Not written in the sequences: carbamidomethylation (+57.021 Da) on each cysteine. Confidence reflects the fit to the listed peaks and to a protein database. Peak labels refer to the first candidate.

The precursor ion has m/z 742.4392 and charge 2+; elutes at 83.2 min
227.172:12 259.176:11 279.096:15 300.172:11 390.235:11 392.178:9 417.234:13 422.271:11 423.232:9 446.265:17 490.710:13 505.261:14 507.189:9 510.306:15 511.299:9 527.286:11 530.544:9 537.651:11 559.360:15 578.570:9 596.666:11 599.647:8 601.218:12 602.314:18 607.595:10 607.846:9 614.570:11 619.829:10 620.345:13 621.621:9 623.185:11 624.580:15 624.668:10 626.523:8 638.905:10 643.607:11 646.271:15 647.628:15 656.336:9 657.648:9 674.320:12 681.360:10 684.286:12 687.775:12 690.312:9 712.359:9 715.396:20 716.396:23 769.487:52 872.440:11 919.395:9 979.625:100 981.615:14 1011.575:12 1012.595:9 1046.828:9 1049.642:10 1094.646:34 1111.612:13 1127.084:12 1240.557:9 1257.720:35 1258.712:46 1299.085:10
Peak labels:
ion	m/z
y3 +WLK	446.265
y4 +I	559.360
y6 +PI	769.487
y8 +PL	979.625
y9 +D	1094.646
y10 +Y	1257.720
b2 +IL	227.172
b3 +Y	390.235
b4 +D	505.261
b5 +P	602.314
b6 +L	715.396
y10-H2O++	620.345
int(LYD)	392.178
int(PIIW)	510.306
y10 M+1	1258.712
ID: ILYDPLPIIWLK [very strong]
PTMs: none
Formula: C76H118N14O16
Monoisotopic mass: 1482.8850 Da
Order not fixed by the main ion series: P7-I8, W10-K12

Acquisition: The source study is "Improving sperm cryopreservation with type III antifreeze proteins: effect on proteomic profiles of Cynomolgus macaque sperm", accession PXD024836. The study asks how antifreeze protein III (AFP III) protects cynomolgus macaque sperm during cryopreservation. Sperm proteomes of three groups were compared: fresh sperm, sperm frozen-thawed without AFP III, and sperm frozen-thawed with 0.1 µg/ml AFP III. Digestion: trypsin. Spectra were acquired on timsTOF Pro.